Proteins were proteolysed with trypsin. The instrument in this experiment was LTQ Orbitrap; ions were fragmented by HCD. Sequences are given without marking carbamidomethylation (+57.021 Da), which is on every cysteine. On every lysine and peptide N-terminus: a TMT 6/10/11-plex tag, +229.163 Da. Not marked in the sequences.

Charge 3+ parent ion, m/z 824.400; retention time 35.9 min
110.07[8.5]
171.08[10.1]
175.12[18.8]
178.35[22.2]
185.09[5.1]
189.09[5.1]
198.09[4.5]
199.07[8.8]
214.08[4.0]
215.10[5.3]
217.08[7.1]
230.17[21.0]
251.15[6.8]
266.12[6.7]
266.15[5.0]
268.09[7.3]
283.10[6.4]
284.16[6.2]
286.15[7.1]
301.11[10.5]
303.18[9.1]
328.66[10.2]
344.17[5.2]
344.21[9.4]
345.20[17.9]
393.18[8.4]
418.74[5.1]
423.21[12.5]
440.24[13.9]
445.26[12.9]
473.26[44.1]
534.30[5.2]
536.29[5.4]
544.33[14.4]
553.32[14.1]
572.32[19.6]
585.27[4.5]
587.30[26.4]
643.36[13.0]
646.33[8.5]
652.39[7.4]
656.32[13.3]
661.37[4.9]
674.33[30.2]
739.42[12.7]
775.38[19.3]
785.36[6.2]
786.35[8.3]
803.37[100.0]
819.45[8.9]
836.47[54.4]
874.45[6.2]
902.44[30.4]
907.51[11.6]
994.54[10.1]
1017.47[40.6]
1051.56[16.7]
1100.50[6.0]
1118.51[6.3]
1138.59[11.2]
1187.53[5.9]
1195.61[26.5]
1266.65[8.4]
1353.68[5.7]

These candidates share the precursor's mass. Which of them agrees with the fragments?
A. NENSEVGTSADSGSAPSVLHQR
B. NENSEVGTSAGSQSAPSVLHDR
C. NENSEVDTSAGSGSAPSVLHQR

NENSEVDTSAGSGSAPSVLHQR (C).

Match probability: 0.99
Matched peaks: 110.07 (Imm-H), 171.08 (internal-TS-H2O), 175.12 (y1), 185.09 (internal-PS), 189.09 (internal-TS), 199.07 (internal-SE-H2O), 215.10 (internal-VD), 217.08 (internal-SE), 230.17 (intact tag), 251.15 (internal-LH), 266.12 (internal-HQ), 266.15 (internal-PSV-H2O), 284.16 (internal-PSV), 286.15 (y2-NH3), 303.18 (y2), 344.21 (b1), 418.74 (y7^2), 423.21 (y3-NH3), 440.24 (y3), 445.26 (a2), 473.26 (b2), 534.30 (internal-PSVLH), 536.29 (y4-NH3), 553.32 (y4), 587.30 (b3), 646.33 (a4), 652.39 (y5), 656.32 (b4-H2O), 674.33 (b4), 739.42 (y6), 775.38 (a5), 785.36 (b5-H2O), 786.35 (b5-NH3), 803.37 (b5), 819.45 (y7-NH3), 836.47 (y7), 874.45 (a6), 902.44 (b6), 907.51 (y8), 994.54 (y9), 1017.47 (b7), 1051.56 (y10), 1100.50 (b8-H2O), 1118.51 (b8), 1138.59 (y11), 1187.53 (b9-H2O), 1195.61 (y12), 1266.65 (y13), 1353.68 (y14)